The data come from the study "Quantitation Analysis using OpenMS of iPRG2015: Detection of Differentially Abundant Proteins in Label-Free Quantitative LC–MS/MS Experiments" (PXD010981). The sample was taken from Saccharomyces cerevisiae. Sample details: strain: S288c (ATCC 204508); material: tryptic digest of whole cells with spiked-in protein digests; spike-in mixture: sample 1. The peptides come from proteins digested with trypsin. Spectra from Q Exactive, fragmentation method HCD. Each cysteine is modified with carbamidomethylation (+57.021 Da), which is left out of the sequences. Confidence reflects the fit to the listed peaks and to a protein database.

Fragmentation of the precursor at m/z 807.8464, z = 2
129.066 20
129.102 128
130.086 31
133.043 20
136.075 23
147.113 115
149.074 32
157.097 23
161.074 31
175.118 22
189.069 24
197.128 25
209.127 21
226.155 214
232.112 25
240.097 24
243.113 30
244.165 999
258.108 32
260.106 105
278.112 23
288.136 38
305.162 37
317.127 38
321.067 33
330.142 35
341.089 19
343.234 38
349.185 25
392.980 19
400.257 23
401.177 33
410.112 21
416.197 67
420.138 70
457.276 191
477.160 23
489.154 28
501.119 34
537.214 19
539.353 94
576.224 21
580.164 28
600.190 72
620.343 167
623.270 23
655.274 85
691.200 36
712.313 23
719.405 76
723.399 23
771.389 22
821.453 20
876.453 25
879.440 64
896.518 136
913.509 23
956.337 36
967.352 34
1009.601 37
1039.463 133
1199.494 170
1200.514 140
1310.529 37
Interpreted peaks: 147.11 -> y(1) +K, 244.17 -> y(2) +P, 343.23 -> y(3) +V, 400.26 -> y(4) +G, 457.28 -> y(5) +G, 620.34 -> y(6) +Y, 719.41 -> y(7) +V, 879.44 -> y(8) +C, 1039.46 -> y(9) +C, 1199.49 -> y(10) +C, 157.10 -> b(2) +VG, 288.14 -> b(3) +M, 416.20 -> b(4) +Q, 576.22 -> b(5) +C, 130.09 -> y(1)-NH3, 226.16 -> y(2)-H2O, 1310.53 -> y(11)-NH3, 129.10 -> a(2), 161.07 -> GM-CO internal, 189.07 -> GM internal, 197.13 -> VP internal, 232.11 -> MQ-CO internal, 260.11 -> MQ internal, 278.11 -> YGG internal, 317.13 -> GMQ internal, 321.07 -> CC internal, 420.14 -> MQC internal, 477.16 -> GMQC internal, 580.16 -> MQCC internal, 133.04 -> imm(C(cam)), 136.08 -> imm(Y)
Match: VGMQCCCVYGGVPK (confident, 99%)
PTMs: only the fixed ones; Chemical formula: C66H107N19O20S4; Precursor mass error: -2.5 ppm; Bonds covered: 12 of 13; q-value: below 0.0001; Organism: Saccharomyces cerevisiae; Measured neutral mass: 1613.678 Da; Order taken from the database: V1-G2